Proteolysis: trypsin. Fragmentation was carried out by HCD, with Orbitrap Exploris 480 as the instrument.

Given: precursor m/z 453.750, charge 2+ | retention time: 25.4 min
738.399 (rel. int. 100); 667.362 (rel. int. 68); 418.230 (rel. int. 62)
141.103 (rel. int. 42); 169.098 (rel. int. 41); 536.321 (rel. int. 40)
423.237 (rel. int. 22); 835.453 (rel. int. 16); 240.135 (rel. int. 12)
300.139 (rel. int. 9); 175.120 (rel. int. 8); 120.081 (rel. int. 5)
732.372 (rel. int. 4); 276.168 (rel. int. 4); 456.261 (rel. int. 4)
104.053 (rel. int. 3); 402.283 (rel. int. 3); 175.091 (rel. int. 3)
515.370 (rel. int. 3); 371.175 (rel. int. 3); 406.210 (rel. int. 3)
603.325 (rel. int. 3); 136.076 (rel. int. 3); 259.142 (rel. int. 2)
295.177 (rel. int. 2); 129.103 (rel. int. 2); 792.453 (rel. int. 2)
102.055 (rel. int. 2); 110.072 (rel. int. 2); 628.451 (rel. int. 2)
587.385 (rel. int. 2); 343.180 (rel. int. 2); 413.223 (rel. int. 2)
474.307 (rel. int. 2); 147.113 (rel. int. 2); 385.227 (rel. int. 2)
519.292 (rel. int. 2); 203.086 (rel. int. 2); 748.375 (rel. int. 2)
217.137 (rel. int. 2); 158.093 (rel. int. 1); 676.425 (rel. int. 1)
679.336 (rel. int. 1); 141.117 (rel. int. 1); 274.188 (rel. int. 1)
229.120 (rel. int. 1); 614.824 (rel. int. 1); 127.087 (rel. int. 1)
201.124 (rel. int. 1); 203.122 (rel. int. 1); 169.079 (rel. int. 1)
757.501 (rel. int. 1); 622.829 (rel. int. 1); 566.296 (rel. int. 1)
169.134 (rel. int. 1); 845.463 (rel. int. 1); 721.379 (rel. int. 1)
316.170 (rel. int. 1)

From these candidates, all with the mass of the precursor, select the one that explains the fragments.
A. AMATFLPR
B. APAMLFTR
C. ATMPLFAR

B

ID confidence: almost certain, 99%
Fragment matches: 104.053 -> M immonium, 120.081 -> F immonium, 141.103 -> a2, 158.093 -> y1-NH3, 169.098 -> b2, 175.091 -> int(AM-CO), 175.120 -> y1, 203.086 -> int(AM), 240.135 -> b3, 259.142 -> y2-NH3, 276.168 -> y2, 300.139 -> int(PAM), 316.170 -> int(AML), 343.180 -> a4, 371.175 -> b4, 406.210 -> y3-NH3, 413.223 -> int(PAML), 418.230 -> y7 2+, 423.237 -> y3, 519.292 -> y4-NH3, 536.321 -> y4, 667.362 -> y5, 721.379 -> y6-NH3, 732.372 -> b7, 738.399 -> y6, 835.453 -> y7
Likely interfering peptide: AREVFELLVRK (3+, m/z 453.95): 147.113 -> y1, 402.283 -> y3, 456.261 -> b4, 515.370 -> y4, 603.325 -> b5, 628.451 -> y5, 757.501 -> y6